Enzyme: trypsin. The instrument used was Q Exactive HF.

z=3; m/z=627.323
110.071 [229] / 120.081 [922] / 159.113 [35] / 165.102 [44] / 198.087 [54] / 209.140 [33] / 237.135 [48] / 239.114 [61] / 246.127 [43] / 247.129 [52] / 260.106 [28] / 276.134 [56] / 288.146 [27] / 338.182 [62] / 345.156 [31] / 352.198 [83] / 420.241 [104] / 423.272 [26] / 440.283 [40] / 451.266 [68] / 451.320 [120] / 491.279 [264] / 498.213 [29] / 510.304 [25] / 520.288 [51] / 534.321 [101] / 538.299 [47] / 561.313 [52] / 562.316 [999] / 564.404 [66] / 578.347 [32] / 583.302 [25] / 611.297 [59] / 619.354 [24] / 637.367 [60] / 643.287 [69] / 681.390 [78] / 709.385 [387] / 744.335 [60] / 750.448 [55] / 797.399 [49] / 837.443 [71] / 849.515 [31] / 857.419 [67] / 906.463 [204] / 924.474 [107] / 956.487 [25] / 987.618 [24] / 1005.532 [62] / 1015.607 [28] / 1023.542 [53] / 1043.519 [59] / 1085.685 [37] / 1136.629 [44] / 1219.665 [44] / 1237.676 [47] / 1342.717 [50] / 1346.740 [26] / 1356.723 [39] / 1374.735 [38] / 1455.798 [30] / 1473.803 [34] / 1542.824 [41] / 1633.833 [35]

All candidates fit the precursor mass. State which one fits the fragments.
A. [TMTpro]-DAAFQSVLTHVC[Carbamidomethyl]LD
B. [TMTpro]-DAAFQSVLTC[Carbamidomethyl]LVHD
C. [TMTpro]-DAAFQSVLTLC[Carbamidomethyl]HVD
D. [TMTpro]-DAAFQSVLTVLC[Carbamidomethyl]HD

The answer is A.

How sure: 99%
Ions assigned: 562.316 [b3], 120.081 [F immonium], 709.385 [b4], 491.279 [b2], 110.071 [H immonium], 906.463 [b6-H2O], 924.474 [b6], 420.241 [b1], 534.321 [a3], 352.198 [int(LTH)], 681.390 [a4], 837.443 [b5], 643.287 [y5], 451.266 [int(VLTH)], 857.419 [y7], 338.182 [int(THV)], 1005.532 [b7-H2O], 239.114 [int(TH)], 744.335 [y6], 1043.519 [y9], 276.134 [int(FQ)], 1023.542 [b7], 247.129 [y2], 237.135 [int(HV)], 1237.676 [b9], 1136.629 [b8], 1219.665 [b9-H2O], 1356.723 [b10-H2O], 1374.735 [b10], 1633.833 [b12], 1473.803 [b11], 209.140 [int(HV-CO)], 1455.798 [b11-H2O], 498.213 [int(THVC[Carbamidomethyl])], 260.106 [int(VC[Carbamidomethyl])], 1346.740 [a10], 956.487 [y8]